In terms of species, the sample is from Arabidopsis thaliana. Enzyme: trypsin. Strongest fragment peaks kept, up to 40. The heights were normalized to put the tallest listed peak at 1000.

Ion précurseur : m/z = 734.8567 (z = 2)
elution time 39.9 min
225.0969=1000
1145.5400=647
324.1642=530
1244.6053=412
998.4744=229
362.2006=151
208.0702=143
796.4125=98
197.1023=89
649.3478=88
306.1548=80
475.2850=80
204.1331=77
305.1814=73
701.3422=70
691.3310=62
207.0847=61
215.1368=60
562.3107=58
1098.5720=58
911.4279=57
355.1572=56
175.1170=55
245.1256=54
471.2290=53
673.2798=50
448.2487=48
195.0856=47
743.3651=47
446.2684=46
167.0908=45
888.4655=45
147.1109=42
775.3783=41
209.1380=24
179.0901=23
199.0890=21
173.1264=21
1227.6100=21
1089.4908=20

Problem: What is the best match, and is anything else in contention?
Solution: SHVFSDFSSLGTGK (99%)

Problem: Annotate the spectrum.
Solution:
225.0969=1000 b2
1145.5400=647 y11
324.1642=530 b3
1244.6053=412 y12
998.4744=229 y10
362.2006=151 y4
208.0702=143 unassigned
796.4125=98 y8
197.1023=89 a2
649.3478=88 y7
306.1548=80 b3-H2O
475.2850=80 y5
204.1331=77 y2
305.1814=73 y3
701.3422=70 unassigned
691.3310=62 y13++
207.0847=61 b2-H2O
215.1368=60 unassigned
562.3107=58 y6
1098.5720=58 unassigned
911.4279=57 unassigned
355.1572=56 unassigned
175.1170=55 unassigned
245.1256=54 unassigned
471.2290=53 b4
673.2798=50 b6
448.2487=48 unassigned
195.0856=47 unassigned
743.3651=47 unassigned
446.2684=46 unassigned
167.0908=45 unassigned
888.4655=45 unassigned
147.1109=42 y1
775.3783=41 unassigned
209.1380=24 unassigned
179.0901=23 unassigned
199.0890=21 unassigned
173.1264=21 unassigned
1227.6100=21 unassigned
1089.4908=20 b10-H2O

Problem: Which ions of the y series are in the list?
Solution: y1, y2, y3, y4, y5, y6, y7, y8, y10, y11, y12 and y13.

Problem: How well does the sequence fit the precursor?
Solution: The m/z calculates to 734.8570, so the error is -0.4 ppm.

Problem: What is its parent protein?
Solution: Vacuolar protein sorting-associated protein 53 A (VPS53, Q0WQF4), residues 175 to 188; the same sequence is also encoded elsewhere (other genes: 3).

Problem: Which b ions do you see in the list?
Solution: b2, b3, b4 and b6.